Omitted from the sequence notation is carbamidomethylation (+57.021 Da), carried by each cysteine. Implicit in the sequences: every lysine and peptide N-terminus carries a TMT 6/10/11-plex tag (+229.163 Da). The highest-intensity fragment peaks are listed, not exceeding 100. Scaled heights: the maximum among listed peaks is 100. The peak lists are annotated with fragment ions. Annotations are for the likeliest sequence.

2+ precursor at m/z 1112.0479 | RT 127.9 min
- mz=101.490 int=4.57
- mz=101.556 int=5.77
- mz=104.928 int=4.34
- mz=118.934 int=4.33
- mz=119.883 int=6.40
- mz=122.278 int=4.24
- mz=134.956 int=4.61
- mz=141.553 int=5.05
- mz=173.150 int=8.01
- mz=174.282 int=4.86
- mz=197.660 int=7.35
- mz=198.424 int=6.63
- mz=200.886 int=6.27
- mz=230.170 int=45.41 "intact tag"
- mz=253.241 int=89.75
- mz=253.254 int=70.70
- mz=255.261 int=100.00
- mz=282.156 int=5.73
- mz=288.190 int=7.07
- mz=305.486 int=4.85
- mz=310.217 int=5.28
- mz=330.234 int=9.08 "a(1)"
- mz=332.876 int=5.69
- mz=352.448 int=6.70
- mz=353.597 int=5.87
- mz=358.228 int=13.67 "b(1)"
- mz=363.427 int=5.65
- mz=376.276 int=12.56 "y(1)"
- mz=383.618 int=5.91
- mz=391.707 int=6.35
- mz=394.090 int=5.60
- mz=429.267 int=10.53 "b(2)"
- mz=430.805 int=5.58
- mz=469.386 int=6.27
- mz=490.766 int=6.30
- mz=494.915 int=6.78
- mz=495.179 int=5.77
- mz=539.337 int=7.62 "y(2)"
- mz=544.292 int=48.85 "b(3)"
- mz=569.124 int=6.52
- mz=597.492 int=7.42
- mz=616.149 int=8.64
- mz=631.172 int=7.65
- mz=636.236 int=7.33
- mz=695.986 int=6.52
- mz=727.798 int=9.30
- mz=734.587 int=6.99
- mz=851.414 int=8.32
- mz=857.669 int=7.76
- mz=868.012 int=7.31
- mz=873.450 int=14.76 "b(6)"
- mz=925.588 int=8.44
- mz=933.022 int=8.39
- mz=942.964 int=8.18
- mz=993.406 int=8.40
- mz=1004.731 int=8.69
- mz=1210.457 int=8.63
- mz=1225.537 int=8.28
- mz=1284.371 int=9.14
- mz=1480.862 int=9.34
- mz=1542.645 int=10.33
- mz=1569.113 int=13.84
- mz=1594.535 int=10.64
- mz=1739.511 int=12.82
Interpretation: QADITDEEYNEFYK
Estimated probability: 90%
PTMs: only the fixed ones | Calculated monoisotopic mass: 2222.0785 Da | Matched intensity: 20% | Bonds covered: 6 of 13 | Organism: Mytilus galloprovincialis | Observed mass: 2222.081 Da | Order taken from the database: I4-D6, E7-F12

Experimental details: Species: Mytilus galloprovincialis. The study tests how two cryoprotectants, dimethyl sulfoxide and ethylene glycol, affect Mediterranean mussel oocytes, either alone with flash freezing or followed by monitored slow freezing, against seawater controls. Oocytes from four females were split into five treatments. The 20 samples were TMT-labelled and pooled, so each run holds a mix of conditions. The sample: material: oocytes; multiplexed conditions: seawater control, DMSO 1.5 M, ethylene glycol 1.5 M, each cryoprotectant with flash freezing or monitored slow freezing; fraction: 1. For digestion, trypsin was used. Recorded on LTQ Orbitrap Elite.